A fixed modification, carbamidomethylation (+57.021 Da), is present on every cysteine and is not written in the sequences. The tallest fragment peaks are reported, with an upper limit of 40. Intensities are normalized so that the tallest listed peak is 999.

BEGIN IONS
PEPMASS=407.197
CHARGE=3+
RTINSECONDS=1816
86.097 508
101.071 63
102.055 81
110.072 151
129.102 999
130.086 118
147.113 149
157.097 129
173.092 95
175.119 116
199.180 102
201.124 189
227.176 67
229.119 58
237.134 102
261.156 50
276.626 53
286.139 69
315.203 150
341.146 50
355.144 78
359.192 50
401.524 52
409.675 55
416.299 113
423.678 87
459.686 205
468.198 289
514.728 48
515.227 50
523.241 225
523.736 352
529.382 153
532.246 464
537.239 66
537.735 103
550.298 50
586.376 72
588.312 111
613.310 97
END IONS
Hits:
- GVSQAVEHINK with a calcium ion in place of two protons (+37.947 Da) (unlocalised) (0.40)
Interpreted peaks:
y1 +K: 147.113
y2 +N: 261.156
y9++: 532.246
b2 +GV: 157.097
b8++: 423.678
b10++ +IN: 537.239
y1-NH3: 130.086
y9-H2O++: 523.241
y9-NH3++: 523.736
a2: 129.102
prec-NH3+++: 401.524
L/I immonium: 86.097
Q immonium: 101.071
H immonium: 110.072

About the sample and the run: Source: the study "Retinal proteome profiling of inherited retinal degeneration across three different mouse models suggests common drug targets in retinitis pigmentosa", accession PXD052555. This sample is of Mus musculus origin. The sample: material: retina; genotype: wild type; health: healthy; time: postnatal day 38; setting: dark rearing to postnatal day 28, then cyclic light rearing for 9 days; sex: male. The proteins had been digested by trypsin. The instrument was Q Exactive, and the fragmentation method was HCD.